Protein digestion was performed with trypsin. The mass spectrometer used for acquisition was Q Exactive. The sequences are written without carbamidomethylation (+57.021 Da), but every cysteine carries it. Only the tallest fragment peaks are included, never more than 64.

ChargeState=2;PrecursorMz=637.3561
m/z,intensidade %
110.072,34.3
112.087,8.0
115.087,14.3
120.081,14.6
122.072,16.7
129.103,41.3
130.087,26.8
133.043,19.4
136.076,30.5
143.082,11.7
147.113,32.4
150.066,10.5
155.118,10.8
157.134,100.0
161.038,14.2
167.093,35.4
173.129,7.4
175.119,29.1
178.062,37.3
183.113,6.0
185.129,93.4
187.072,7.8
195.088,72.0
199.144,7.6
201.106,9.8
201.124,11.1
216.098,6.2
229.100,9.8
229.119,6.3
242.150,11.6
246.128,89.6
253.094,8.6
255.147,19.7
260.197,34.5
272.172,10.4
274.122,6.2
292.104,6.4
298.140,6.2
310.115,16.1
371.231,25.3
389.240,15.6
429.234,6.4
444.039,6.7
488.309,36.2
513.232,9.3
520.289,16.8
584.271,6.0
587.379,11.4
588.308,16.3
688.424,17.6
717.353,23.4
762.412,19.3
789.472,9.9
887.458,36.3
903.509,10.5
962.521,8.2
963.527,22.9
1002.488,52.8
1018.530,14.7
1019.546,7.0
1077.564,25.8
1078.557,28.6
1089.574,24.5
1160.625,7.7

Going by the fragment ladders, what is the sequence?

The precursor at m/z 637.3561 with charge 2+ has a neutral mass of 1272.698 Da.

From a start of water plus a proton (19.018), the y ions read from the C-terminal end:
y1 147.113: +128.095 = K
y2 260.197: +113.084 = L/I
y3 389.240: +129.043 = E
y4 488.309: +99.069 = V
y5 587.379: +99.070 = V
y6 688.424: +101.045 = T
y7 789.472: +101.048 = T
y8 903.509: +114.037 = N
y 1089.574: +186.065 = tentatively W, or A + D, or E + G, order unknown
y 1160.625: +71.051 = A
Beyond the last y ion, up to the whole peptide (MH+): 113.08 = L/I

What the steps support is LA[186.065 Da]NTTVVELK; they leave the rest open. Mass does not tell L from I, so L stands for either.

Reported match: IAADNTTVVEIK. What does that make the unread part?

The gap of 186.065 is AD, calculated 186.064.
Its calculated mass is 1272.693 Da, and the precursor gives 1272.698.

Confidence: near certain, 99%
Ions assigned:
y1-18: 129.103
y1-17: 130.087
y1: 147.113
a2: 157.134
b2: 185.129
y2: 260.197
y3-18: 371.231
y3: 389.240
TVVE internal: 429.234
y4: 488.309
y5: 587.379
y6: 688.424
y7: 789.472
y8: 903.509
y10: 1089.574
y11: 1160.625
Likely also present: CIDGIEANVER (2+, m/z 638.31): y1 175.119, b2 274.122, y5 588.308, y6 717.353, y8 887.458, y9 1002.488